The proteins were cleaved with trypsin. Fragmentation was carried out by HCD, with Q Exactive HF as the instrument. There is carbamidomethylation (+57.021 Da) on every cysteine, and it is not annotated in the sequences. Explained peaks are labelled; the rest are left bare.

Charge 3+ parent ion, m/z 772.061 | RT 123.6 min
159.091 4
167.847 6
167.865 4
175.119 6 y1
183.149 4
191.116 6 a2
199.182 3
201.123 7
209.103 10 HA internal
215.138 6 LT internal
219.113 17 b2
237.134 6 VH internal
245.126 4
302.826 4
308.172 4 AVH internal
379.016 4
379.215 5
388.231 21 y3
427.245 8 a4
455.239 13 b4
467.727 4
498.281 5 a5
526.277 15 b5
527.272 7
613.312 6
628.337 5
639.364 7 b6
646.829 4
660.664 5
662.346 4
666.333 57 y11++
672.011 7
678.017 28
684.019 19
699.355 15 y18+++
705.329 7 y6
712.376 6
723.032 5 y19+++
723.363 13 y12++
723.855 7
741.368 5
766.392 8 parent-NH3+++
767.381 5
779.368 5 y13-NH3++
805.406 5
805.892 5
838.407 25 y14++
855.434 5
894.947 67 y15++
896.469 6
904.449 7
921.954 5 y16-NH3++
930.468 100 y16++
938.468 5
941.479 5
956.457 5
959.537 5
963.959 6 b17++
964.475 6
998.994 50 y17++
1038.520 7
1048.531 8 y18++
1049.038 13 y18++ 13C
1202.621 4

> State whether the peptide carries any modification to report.
No, none.

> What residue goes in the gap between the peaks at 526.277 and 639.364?
Subtraction gives 113.087, which matches the residue mass of leucine or isoleucine (L/I) (113.084).

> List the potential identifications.
FAVHALTENIREEVAMDNVR (0.99)